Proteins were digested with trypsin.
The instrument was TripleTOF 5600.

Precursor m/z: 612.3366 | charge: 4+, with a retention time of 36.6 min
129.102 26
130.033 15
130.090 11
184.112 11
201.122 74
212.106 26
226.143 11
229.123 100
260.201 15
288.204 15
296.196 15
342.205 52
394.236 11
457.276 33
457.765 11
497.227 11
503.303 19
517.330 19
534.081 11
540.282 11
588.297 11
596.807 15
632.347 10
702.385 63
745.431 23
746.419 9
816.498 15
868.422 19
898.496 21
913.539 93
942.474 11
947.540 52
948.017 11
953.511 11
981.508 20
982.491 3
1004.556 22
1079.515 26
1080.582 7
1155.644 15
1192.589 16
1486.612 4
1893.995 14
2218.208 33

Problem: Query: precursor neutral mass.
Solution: (m/z − 1.00728) × 4 = 2445.317 Da.

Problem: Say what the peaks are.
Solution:
260.201,y2
517.330,y4
745.431,y6
816.498,y7
913.539,y8
457.276,y8(2+)
1155.644,y10
1893.995,y16
947.540,y16(2+)
1004.556,y17(2+)
702.385,y18(3+)
2218.208,y19
229.123,b2
342.205,b3
129.102,y1-H2O
632.347,b6-H2O
201.122,a2
212.106,int. PN

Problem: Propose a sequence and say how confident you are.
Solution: DLLPNPPKTWEEIPALDKELK, 99%